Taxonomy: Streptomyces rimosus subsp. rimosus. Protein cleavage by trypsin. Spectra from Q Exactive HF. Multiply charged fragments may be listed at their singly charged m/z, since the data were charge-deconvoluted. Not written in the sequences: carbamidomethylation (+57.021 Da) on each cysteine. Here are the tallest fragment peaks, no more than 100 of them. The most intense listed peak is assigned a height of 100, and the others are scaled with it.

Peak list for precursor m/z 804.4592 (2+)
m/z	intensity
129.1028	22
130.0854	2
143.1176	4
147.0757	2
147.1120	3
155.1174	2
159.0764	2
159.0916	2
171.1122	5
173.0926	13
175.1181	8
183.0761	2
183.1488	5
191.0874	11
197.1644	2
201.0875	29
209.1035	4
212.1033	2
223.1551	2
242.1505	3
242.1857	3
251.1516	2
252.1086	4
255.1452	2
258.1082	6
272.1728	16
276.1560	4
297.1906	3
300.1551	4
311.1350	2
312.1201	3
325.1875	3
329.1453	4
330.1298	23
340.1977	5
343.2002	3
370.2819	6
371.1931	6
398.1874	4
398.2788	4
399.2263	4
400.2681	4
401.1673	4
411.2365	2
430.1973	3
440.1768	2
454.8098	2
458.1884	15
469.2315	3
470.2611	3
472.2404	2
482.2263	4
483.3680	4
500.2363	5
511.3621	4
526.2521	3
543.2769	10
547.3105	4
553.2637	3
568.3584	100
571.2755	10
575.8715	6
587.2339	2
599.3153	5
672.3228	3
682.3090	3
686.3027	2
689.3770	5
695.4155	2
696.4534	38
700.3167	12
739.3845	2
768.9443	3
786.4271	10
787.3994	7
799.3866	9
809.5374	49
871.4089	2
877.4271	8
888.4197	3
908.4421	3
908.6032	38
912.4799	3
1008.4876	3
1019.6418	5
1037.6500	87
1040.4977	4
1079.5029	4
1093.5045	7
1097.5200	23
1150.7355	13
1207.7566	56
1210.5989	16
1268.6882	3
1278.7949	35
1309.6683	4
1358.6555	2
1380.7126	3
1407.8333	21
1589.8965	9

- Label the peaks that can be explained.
  175.1181 [y1] | 272.1728 [y2] | 400.2681 [y3] | 568.3584 [y5] | 696.4534 [y6] | 809.5374 [y7] | 908.6032 [y8] | 454.8098 [y8^2] | 1037.6500 [y9] | 1150.7355 [y10] | 575.8715 [y10^2] | 1207.7566 [y11] | 1278.7949 [y12] | 1407.8333 [y13] | 768.9443 [y14^2] | 201.0875 [b2] | 330.1298 [b3] | 401.1673 [b4] | 458.1884 [b5] | 571.2755 [b6] | 700.3167 [b7] | 799.3866 [b8] | 255.1452 [y2-17] | 1019.6418 [y9-18] | 695.4155 [y13-18^2] | 183.0761 [b2-18] | 312.1201 [b3-18] | 440.1768 [b5-18] | 553.2637 [b6-18] | 682.3090 [b7-18] | 173.0926 [a2] | 430.1973 [a5] | 543.2769 [a6] | 672.3228 [a7] | 143.1176 [internal-GI-28] | 171.1122 [internal-GI] | 242.1505 [internal-AGI] | 242.1857 [internal-LK] | 258.1082 [internal-EAG] | 297.1906 [internal-KPA] | 300.1551 [internal-GIE] | 371.1931 [internal-EAGI] | 399.2263 [internal-GIEV]

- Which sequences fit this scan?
  AEEAGIEVLKPAKPR
Estimated probability: 99%

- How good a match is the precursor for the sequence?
  The calculated m/z comes out at 804.4594, for an error of -0.3 ppm.

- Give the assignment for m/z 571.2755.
  The m/z 571.2755 peak is b6, meaning the first 6 residues (AEEAGI), charge 1+.